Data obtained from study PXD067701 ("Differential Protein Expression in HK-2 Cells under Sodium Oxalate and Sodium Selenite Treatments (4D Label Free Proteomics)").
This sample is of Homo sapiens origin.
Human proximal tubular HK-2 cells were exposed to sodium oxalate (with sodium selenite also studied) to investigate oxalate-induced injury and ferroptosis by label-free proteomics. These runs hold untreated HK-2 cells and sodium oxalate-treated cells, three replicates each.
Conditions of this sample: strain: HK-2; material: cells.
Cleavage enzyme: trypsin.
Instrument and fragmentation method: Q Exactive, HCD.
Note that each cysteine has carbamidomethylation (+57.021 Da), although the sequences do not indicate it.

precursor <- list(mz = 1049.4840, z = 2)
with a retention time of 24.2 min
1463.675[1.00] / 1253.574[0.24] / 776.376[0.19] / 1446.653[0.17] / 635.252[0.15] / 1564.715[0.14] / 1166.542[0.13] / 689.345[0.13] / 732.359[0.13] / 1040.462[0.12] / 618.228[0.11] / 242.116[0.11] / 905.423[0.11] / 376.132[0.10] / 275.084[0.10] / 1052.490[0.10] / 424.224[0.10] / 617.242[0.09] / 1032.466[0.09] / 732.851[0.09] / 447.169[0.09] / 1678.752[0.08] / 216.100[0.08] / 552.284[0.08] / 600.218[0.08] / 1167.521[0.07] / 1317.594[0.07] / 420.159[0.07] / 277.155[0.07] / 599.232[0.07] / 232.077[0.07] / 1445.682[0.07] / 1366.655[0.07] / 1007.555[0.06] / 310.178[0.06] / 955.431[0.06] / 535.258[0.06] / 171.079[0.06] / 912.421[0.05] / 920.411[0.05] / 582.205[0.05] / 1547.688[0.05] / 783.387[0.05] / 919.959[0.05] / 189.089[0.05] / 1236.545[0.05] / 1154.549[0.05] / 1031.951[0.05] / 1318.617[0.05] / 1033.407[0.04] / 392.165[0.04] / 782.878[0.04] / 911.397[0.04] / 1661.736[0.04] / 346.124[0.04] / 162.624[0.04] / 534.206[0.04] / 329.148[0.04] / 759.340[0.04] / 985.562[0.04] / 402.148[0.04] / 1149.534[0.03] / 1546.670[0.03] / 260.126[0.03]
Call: STACNTPLSNFESHQNYK
ID confidence: near certain
PTMs: only the fixed ones
Theoretical neutral mass: 2096.9222 Da
Error: +14.9 ppm
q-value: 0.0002
From protein: Isoleucine--tRNA ligase, cytoplasmic (IARS1, P41252)
Protein's organism: Homo sapiens
Precursor neutral mass: 2096.953 Da
Termini: one end was not made by the enzyme
Residues whose order the peaks leave open: S1-T2, Y17-K18
Fragment matches: 171.079 -> b2-H2O+, 189.089 -> b2+, 216.100 -> internal NT, 232.077 -> internal AC, 242.116 -> b3-H2O+, 260.126 -> b3+, 275.084 -> internal CN, 310.178 -> y2+, 346.124 -> internal ACN, 376.132 -> internal CNT, 392.165 -> a4+, 402.148 -> b4-H2O+, 420.159 -> b4+, 424.224 -> y3+, 447.169 -> internal TACN, 534.206 -> b5+, 535.258 -> y4-NH3+, 552.284 -> y4+, 617.242 -> b6-H2O+, 618.228 -> b6-NH3+, 635.252 -> b6+, 689.345 -> y5+, 732.359 -> y12++, 759.340 -> y6-NH3+, 776.376 -> y6+, 782.878 -> y13++, 783.387 -> y13++ M+1, 905.423 -> y7+, 911.397 -> y15-NH3++, 955.431 -> y16++, 1040.462 -> prec-H2O++, 1052.490 -> y8+, 1166.542 -> y9+, 1236.545 -> y10-NH3+, 1253.574 -> y10+, 1366.655 -> y11+, 1445.682 -> y12-H2O+, 1446.653 -> y12-NH3+, 1546.670 -> b14+